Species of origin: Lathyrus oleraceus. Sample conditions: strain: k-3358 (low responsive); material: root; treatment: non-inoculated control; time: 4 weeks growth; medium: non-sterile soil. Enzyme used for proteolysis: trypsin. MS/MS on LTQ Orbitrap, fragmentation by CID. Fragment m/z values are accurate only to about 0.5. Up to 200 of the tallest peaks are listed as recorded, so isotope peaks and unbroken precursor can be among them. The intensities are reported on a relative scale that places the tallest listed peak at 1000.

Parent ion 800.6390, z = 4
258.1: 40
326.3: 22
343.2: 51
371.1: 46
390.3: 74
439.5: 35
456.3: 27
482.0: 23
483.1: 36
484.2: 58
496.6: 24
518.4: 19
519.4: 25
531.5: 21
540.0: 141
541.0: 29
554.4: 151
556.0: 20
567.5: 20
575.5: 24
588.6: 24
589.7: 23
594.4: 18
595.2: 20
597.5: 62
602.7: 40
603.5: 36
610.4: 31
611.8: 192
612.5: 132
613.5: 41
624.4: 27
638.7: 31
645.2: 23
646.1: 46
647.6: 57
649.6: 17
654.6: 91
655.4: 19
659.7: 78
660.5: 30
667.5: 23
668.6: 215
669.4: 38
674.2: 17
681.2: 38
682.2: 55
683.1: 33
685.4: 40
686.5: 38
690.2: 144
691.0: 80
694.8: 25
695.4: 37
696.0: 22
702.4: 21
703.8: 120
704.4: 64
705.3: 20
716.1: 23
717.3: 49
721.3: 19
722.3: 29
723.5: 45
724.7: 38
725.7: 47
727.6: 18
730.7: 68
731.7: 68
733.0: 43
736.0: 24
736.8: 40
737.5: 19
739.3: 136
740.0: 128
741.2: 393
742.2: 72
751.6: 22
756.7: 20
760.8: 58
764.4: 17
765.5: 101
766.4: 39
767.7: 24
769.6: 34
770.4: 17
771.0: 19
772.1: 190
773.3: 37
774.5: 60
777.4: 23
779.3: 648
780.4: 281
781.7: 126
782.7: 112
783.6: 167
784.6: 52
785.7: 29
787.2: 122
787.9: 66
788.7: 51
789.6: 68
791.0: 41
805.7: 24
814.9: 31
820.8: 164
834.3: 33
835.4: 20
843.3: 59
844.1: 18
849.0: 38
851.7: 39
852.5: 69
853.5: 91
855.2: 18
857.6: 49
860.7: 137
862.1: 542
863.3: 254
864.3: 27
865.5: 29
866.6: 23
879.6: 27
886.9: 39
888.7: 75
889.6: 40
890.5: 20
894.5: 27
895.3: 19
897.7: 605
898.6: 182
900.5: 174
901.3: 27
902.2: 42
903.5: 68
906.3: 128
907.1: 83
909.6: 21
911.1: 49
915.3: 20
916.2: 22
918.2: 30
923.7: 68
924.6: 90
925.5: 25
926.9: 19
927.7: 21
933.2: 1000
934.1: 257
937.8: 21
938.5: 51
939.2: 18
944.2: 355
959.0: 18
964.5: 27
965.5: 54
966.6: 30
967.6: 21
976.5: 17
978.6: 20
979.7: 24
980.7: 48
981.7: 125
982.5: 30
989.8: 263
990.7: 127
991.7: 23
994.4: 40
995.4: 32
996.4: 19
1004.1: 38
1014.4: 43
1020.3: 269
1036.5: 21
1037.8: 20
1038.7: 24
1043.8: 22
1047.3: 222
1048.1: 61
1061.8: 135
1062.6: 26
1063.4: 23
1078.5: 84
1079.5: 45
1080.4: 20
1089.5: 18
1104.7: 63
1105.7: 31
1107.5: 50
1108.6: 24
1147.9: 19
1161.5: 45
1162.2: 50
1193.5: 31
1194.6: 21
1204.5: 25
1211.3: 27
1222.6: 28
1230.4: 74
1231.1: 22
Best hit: AADLIEKHNDDIAALETWDNGKPYEQSR
Certainty: secure
Competing matches: none
Modified residues: none; Calculated mass: 3198.5218 Da; Precursor mass error: +1.6 ppm; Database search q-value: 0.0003; Neutral mass: 3198.527 Da; Order not fixed by the main ion series: A1-D3, E6-D10, L15-E16, N20-K22, P23-R28
Labelled peaks:
  258.1 b3
  484.2 b5
  540.0 y9^2+
  554.4 b10^2+
  611.8 b11^2+
  668.6 b12^2+
  690.2 y11^2+
  703.8 b13^2+
  739.3 b14^2+
  741.2 y12^2+ or b7
  779.3 y6
  780.4 y6 M+1
  787.2 b15-H2O^2+
  860.7 b16^2+
  862.1 y14^2+
  897.7 y15^2+
  906.3 y23^3+
  933.2 y16^2+
  944.2 y24^3+
  981.7 y25^3+
  989.8 y17^2+
  1047.3 y18^2+
  1061.8 b19^2+
  1078.5 y9
  1079.5 y9 M+1
  1107.5 b10
  1108.6 b10 M+1
  1193.5 y10
  1194.6 y10 M+1
  1222.6 b11